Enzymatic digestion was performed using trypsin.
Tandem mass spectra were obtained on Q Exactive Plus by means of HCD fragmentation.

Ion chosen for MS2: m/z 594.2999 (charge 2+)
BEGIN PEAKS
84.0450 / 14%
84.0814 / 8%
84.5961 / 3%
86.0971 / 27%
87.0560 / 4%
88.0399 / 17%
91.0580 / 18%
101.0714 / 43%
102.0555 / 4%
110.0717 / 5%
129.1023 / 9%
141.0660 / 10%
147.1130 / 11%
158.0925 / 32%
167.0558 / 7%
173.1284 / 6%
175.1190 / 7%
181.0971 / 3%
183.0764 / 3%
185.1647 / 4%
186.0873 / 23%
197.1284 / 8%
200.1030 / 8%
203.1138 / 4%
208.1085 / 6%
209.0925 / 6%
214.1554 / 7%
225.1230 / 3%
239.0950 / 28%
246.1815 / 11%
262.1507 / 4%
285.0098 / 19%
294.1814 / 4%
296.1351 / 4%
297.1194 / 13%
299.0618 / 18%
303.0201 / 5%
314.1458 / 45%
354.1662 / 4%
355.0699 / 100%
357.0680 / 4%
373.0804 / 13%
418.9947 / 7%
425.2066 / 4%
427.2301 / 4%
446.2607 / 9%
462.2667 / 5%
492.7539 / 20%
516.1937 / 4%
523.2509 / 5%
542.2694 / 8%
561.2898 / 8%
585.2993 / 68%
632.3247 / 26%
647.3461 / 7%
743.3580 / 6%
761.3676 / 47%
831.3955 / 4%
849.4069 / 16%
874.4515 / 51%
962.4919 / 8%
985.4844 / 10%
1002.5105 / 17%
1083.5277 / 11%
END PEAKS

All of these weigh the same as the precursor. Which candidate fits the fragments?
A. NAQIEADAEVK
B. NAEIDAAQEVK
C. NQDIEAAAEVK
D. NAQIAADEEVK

The answer is A, NAQIEADAEVK.

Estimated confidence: confident
Annotation: imm. E-H2O (84.0450); imm. K-NH3 (84.0814); imm. L/I (86.0971); a1 (87.0560); imm. D (88.0399); imm. Q (101.0714); imm. E (102.0555); y1-H2O (129.1023); y1 (147.1130); a2 (158.0925); b2 (186.0873); AQ internal (200.1030); y2 (246.1815); b3-H2O (296.1351); b3-NH3 (297.1194); b3 (314.1458); b4 (427.2301); y4 (446.2607); y9-H2O^2 (492.7539); y5 (561.2898); parent-H2O^2 (585.2993); y6 (632.3247); y7-H2O (743.3580); y7 (761.3676); y8 (874.4515); y9-NH3 (985.4844); y9 (1002.5105)